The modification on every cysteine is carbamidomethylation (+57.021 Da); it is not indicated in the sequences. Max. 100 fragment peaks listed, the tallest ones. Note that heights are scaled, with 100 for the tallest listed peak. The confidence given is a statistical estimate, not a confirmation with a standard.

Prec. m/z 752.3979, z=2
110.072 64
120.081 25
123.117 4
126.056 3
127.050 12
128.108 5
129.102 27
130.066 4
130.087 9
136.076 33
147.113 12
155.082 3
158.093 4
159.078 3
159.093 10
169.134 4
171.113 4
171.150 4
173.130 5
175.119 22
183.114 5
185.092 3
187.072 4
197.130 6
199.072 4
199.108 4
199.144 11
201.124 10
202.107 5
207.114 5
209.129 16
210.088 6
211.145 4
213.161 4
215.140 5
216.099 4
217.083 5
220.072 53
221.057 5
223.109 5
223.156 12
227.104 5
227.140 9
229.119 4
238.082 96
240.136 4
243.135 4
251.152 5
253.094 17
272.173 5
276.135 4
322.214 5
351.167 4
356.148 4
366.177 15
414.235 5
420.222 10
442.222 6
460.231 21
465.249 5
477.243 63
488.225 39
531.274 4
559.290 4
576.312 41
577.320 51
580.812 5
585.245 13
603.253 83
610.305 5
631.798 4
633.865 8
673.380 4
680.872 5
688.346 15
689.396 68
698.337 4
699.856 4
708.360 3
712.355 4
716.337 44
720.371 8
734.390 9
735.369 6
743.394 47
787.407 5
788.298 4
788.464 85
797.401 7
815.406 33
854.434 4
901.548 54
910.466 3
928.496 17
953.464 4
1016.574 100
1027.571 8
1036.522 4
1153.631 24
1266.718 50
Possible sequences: unknown
Measured neutral mass: 1502.781 Da

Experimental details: The sample analysed here came from Mus musculus. The sample: strain: C57BL/6; material: jejunum enterocytes. For digestion, trypsin was used. The fragments were produced by HCD.